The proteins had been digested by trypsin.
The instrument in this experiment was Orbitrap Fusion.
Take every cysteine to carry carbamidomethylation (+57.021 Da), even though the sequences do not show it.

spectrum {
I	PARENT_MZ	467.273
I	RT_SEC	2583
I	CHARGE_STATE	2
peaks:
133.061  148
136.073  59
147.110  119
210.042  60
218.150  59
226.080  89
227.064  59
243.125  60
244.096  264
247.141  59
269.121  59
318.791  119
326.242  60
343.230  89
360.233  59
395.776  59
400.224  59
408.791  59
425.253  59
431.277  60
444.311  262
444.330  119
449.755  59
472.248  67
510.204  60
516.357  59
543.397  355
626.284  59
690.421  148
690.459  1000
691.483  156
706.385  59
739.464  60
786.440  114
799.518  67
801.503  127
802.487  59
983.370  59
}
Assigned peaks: 147.110 y1 | 218.150 y2 | 444.311 y4 | 543.397 y5 | 690.459 y6 | 244.096 b2 | 801.503 y7-NH3 | 226.080 b2-H2O | 227.064 b2-NH3 | 326.242 VLL internal
Likeliest peptide: DQFVLLAK
Estimated confidence: very strong, 99%
PTMs: none
Chemical formula: C44H72N10O12
Measured neutral mass: 932.531 Da